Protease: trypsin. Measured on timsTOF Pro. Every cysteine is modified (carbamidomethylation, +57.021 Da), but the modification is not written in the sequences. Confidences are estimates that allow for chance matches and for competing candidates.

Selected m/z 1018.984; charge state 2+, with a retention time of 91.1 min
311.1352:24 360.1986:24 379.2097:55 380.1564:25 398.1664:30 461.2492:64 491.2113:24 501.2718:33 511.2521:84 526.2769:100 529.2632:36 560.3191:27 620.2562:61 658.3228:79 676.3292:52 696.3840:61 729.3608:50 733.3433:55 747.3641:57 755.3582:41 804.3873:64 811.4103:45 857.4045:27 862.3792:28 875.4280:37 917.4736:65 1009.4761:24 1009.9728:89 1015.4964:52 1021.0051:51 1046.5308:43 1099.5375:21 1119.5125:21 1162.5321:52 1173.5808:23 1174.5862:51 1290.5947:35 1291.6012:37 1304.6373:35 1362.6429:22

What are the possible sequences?
1) EQASLFAQM[Oxidation]GFDGLFFGR | 99%

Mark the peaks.
b3-H2O at 311.1352, y3 at 379.2097, b4-H2O at 398.1664, b5-H2O at 511.2521, y4 at 526.2769, b5 at 529.2632, b6-H2O at 658.3228, b6 at 676.3292, y6 at 696.3840, b7-H2O at 729.3608, b7 at 747.3641, y7 at 811.4103, b8 at 875.4280, precursor-H2O++ at 1009.9728, y9 at 1015.4964, y10 at 1162.5321, y11 at 1290.5947, y11 iso1 at 1291.6012

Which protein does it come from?
Alpha-mannosidase (EDS130_LOCUS3203, A0A813QL36, Adineta ricciae), residues 403 to 420 (other genes whose proteins hold it: 14).

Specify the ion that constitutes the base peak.
The identity of the m/z 526.2769 peak is y4: the last 4 residues (FFGR), charge 1+.

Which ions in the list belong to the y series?
y3, y4, y6, y7, y9, y10 and y11.

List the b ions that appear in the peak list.
b5, b6, b7 and b8.